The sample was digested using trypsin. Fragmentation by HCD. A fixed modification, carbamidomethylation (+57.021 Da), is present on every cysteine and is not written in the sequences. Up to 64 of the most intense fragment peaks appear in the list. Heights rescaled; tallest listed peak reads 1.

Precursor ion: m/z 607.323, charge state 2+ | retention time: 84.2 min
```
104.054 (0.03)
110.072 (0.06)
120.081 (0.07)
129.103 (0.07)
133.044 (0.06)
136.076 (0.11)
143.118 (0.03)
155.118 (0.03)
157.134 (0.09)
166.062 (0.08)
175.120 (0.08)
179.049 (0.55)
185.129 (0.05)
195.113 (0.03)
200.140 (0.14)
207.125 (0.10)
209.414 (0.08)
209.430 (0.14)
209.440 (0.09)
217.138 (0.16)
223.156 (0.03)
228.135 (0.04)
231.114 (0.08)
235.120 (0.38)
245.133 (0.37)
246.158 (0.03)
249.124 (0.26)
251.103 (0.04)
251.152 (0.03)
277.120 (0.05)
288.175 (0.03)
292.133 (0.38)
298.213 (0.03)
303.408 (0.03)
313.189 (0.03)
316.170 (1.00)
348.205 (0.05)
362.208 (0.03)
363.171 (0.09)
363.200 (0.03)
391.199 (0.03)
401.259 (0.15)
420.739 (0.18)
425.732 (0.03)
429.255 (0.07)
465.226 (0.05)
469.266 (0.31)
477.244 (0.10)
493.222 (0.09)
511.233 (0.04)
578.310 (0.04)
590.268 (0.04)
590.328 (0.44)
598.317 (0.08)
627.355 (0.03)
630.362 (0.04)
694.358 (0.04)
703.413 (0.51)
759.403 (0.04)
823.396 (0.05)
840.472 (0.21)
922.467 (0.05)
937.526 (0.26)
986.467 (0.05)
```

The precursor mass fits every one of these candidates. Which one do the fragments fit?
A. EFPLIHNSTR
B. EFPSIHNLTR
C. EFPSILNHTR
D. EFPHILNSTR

EFPHILNSTR, candidate D.

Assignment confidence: 0.99
Peak annotations: 110.072 is imm H | 120.081 is imm F | 175.120 is y1+ | 249.124 is a2+ | 277.120 is b2+ | 348.205 is int PHI | 363.200 is y3+ | 420.739 is y7++ | 469.266 is y8++ | 477.244 is y4+ | 493.222 is b4-H2O+ | 511.233 is b4+ | 590.328 is y5+ | 598.317 is prec-H2O++ | 703.413 is y6+ | 840.472 is y7+ | 937.526 is y8+